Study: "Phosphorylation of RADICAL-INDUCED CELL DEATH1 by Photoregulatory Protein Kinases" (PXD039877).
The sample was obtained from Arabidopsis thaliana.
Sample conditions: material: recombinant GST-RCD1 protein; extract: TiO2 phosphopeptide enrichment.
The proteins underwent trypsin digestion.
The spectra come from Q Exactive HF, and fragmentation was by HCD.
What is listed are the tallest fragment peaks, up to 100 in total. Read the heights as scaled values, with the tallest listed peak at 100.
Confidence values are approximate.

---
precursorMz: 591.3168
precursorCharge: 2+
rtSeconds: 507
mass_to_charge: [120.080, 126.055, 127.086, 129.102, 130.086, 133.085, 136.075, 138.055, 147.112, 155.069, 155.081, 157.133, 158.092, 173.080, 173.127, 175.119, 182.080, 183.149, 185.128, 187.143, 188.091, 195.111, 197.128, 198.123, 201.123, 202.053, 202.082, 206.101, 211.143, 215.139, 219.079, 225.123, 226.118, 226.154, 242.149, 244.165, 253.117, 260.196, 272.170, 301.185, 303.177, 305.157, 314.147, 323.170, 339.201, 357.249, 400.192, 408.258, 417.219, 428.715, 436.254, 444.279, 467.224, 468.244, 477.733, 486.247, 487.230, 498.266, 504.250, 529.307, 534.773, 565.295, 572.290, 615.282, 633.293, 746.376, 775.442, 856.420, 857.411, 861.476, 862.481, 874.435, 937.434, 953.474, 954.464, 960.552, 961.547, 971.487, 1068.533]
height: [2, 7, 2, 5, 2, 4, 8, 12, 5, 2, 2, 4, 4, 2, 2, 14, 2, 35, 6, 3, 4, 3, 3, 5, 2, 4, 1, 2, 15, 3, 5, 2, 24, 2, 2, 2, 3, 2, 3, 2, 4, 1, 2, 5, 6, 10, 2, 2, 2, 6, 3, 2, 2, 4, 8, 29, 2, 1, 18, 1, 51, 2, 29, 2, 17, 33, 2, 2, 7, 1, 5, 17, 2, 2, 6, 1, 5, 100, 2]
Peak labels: 175.119: y1, 303.177: y3, 417.219: y4, 504.250: y5, 633.293: y6, 746.376: y7, 874.435: y8, 971.487: y9, 486.247: y9++, 1068.533: y10, 534.773: y10++, 211.143: b2, 436.254: b4, 158.092: y1-NH3, 400.192: y4-NH3, 487.230: y5-NH3, 615.282: y6-H2O, 856.420: y8-H2O, 857.411: y8-NH3, 428.715: y8-H2O++, 953.474: y9-H2O, 954.464: y9-NH3, 477.733: y9-NH3++, 183.149: a2, 408.258: a4, 195.111: int. PP, 198.123: int. PQ-CO, 202.082: int. SN, 226.118: int. PQ, 242.149: int. QL, 323.170: int. PPQ, 339.201: int. PQL, 468.244: int. PQLE, 565.295: int. PPQLE
Sequence: LPPQLESNGAR [99%]
PTMs: none | Matched intensity: 72% | Backbone bonds with an ion: 9 of 10 | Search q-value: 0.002 | Residues the ladder does not order: G9-A10